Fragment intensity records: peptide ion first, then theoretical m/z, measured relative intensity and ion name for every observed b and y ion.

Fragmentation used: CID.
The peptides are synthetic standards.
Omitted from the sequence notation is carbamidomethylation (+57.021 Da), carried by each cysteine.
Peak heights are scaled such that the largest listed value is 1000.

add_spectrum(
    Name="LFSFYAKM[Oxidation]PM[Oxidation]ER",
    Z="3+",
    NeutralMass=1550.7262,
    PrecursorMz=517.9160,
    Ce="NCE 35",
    data=[(261.160,190,"b2"),(348.192,50,"b3"),(412.194,40,"y6++"),(447.712,110,"y7++"),(495.260,10,"b4"),(502.749,20,"b8++"),(529.244,160,"y8++"),(548.250,40,"y4"),(602.778,170,"y9++"),(646.294,1000,"y10++"),(658.324,10,"b5"),(695.285,10,"y5"),(719.828,110,"y11++")]
)

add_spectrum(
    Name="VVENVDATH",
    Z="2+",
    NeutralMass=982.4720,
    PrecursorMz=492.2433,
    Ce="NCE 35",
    data=[(156.077,20,"y1"),(199.144,320,"b2"),(257.124,40,"y2"),(328.162,150,"y3"),(393.175,90,"y7++"),(442.230,60,"b4"),(443.188,520,"y4"),(541.298,150,"b5"),(542.257,150,"y5"),(656.300,300,"y6"),(785.342,1000,"y7"),(884.411,30,"y8")]
)

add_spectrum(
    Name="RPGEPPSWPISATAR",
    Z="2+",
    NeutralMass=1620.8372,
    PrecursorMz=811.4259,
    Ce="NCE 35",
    data=[(254.161,28,"b2"),(311.183,42,"b3"),(440.225,437,"b4"),(502.751,28,"b9++"),(559.293,28,"b10++"),(591.817,56,"y11++"),(638.328,14,"b12++"),(656.338,14,"y12++"),(688.852,28,"b13++"),(715.410,85,"y7"),(721.363,28,"b7"),(724.370,28,"b14++"),(733.375,28,"y14++"),(901.489,28,"y8"),(907.442,141,"b8"),(988.521,28,"y9"),(1085.574,28,"y10"),(1117.579,70,"b10"),(1182.627,1000,"y11"),(1204.611,28,"b11"),(1275.648,56,"b12"),(1311.669,14,"y12"),(1368.691,70,"y13"),(1376.696,28,"b13"),(1447.733,85,"b14"),(1465.743,127,"y14")]
)

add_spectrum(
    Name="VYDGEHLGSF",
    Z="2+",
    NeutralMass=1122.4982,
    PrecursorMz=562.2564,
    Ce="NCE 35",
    data=[(166.086,40,"y1"),(253.118,50,"y2"),(263.139,250,"b2"),(310.140,20,"y3"),(378.166,100,"b3"),(423.224,40,"y4"),(431.190,20,"y8++"),(435.187,20,"b4"),(479.717,110,"b9++"),(512.722,80,"y9++"),(689.325,20,"y6"),(701.289,50,"b6"),(746.347,200,"y7"),(814.373,70,"b7"),(861.374,1000,"y8"),(871.394,70,"b8"),(958.427,100,"b9"),(1024.437,90,"y9")]
)

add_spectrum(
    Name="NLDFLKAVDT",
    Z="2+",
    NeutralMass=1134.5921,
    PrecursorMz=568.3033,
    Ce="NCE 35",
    data=[(228.134,241,"b2"),(235.092,310,"y2"),(343.161,103,"b3"),(405.198,34,"y4"),(451.261,34,"b8++"),(490.230,241,"b4"),(508.774,448,"b9++"),(511.282,103,"y9++"),(533.293,310,"y5"),(603.314,138,"b5"),(646.377,207,"y6"),(731.409,207,"b6"),(793.445,241,"y7"),(802.446,69,"b7"),(901.514,1000,"b8"),(908.472,655,"y8"),(1016.541,172,"b9")]
)

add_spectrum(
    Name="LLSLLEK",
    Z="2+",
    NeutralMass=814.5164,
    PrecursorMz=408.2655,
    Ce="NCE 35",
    data=[(227.175,330,"b2"),(314.207,20,"b3"),(389.239,20,"y3"),(502.324,30,"y4"),(589.356,1000,"y5"),(669.418,10,"b6"),(702.440,90,"y6")]
)

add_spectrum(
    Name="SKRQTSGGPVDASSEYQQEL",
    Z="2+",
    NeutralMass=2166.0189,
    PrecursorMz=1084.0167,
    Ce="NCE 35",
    data=[(500.294,50,"b4"),(601.342,20,"b5"),(636.321,40,"b13++"),(680.325,40,"y5"),(688.374,20,"b6"),(744.358,10,"b15++"),(745.395,60,"b7"),(802.417,150,"b8"),(825.890,70,"b16++"),(889.919,100,"b17++"),(896.400,30,"y7"),(899.469,40,"b9"),(953.948,160,"b18++"),(976.453,40,"y18++"),(983.432,50,"y8"),(998.538,320,"b10"),(1018.469,920,"b19++"),(1040.501,120,"y19++"),(1054.469,350,"y9"),(1113.565,1000,"b11"),(1169.496,30,"y10"),(1184.602,250,"b12"),(1271.634,110,"b13"),(1358.666,80,"b14"),(1365.617,100,"y12"),(1422.638,40,"y13"),(1487.708,170,"b15"),(1566.692,40,"y15"),(1650.772,140,"b16"),(1667.740,20,"y16"),(1778.830,80,"b17"),(1795.798,20,"y17")]
)

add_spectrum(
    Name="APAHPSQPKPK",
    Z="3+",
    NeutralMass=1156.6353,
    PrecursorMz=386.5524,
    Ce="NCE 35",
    data=[(147.113,57,"y1"),(169.097,143,"b2"),(235.160,86,"y4++"),(240.134,86,"b3"),(244.166,143,"y2"),(281.143,86,"b6++"),(299.190,86,"y5++"),(342.706,229,"y6++"),(345.172,257,"b7++"),(372.261,200,"y3"),(377.193,971,"b4"),(391.232,86,"y7++"),(457.746,143,"b9++"),(459.761,371,"y8++"),(469.313,543,"y4"),(495.280,1000,"y9++"),(506.272,86,"b10++"),(543.806,828,"y10++"),(561.278,57,"b6"),(781.457,143,"y7")]
)

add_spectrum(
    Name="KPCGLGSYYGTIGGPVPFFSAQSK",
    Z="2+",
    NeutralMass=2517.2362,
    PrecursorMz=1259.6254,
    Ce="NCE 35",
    data=[(433.241,40,"y4"),(520.273,90,"y5"),(556.291,40,"b5"),(613.313,30,"b6"),(649.316,20,"b12++"),(667.341,120,"y6"),(667.859,40,"y13++"),(677.827,90,"b13++"),(700.345,50,"b7"),(804.398,10,"b16++"),(814.409,30,"y7"),(828.425,20,"y16++"),(863.408,100,"b8"),(911.462,1000,"y8"),(926.459,20,"b18++"),(981.983,20,"y19++"),(1010.531,40,"y9"),(1026.471,160,"b9"),(1038.526,40,"y20++"),(1043.509,20,"b20++"),(1067.036,20,"y21++"),(1079.027,30,"b21++"),(1083.493,60,"b10"),(1107.583,170,"y10"),(1143.057,30,"b22++"),(1147.052,60,"y22++"),(1164.605,260,"y11"),(1184.541,160,"b11"),(1186.573,120,"b23++"),(1195.578,410,"y23++"),(1221.626,740,"y12"),(1297.625,390,"b12"),(1334.710,160,"y13"),(1354.646,160,"b13"),(1411.667,100,"b14"),(1435.758,90,"y14"),(1492.779,260,"y15"),(1508.720,20,"b15"),(1607.789,860,"b16"),(1655.843,180,"y16"),(1704.841,10,"b17"),(1818.906,60,"y17"),(1851.910,120,"b18"),(1905.938,50,"y18"),(1962.960,90,"y19"),(1998.978,110,"b19")]
)

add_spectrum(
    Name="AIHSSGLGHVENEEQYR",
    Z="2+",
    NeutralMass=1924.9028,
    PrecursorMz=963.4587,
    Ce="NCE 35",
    data=[(322.187,90,"b3"),(338.182,30,"y2"),(409.219,40,"b4"),(466.241,100,"y3"),(496.251,40,"b5"),(553.273,90,"b6"),(595.283,170,"y4"),(602.273,20,"y9++"),(630.784,40,"y10++"),(666.357,210,"b7"),(687.326,20,"y11++"),(715.837,20,"y12++"),(723.378,150,"b8"),(724.326,110,"y5"),(730.842,20,"b14++"),(759.353,80,"y13++"),(794.871,40,"b15++"),(802.869,250,"y14++"),(838.369,300,"y6"),(860.437,270,"b9"),(871.398,1000,"y15++"),(876.403,40,"b16++"),(927.940,70,"y16++"),(967.412,40,"y7"),(1066.480,380,"y8"),(1088.548,190,"b11"),(1202.591,60,"b12"),(1203.539,350,"y9"),(1260.560,760,"y10"),(1331.634,110,"b13"),(1373.644,110,"y11"),(1430.666,280,"y12"),(1460.676,80,"b14"),(1517.698,210,"y13"),(1588.735,60,"b15"),(1604.730,250,"y14"),(1751.798,60,"b16")]
)

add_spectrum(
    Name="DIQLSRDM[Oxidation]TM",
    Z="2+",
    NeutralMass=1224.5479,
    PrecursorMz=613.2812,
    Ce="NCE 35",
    data=[(229.118,174,"b2"),(251.106,174,"y2"),(357.177,652,"b3"),(398.141,43,"y3"),(470.261,391,"b4"),(488.232,130,"b8++"),(499.226,783,"y8++"),(513.168,217,"y4"),(538.756,1000,"b9++"),(555.768,43,"y9++"),(557.293,261,"b5"),(669.269,348,"y5"),(713.394,304,"b6"),(756.302,913,"y6"),(828.421,130,"b7"),(869.386,609,"y7"),(975.456,435,"b8"),(997.444,174,"y8"),(1076.504,174,"b9")]
)

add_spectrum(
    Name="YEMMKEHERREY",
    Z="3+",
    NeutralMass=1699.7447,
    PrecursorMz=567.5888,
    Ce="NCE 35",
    data=[(293.113,110,"b2"),(312.167,40,"y4++"),(424.154,30,"b3"),(445.217,130,"y6++"),(509.739,80,"y7++"),(539.720,20,"b8++"),(573.786,50,"y8++"),(623.326,80,"y4"),(639.306,190,"y9++"),(695.821,80,"b10++"),(704.827,1000,"y10++"),(760.343,80,"b11++"),(769.348,360,"y11++"),(812.332,20,"b6")]
)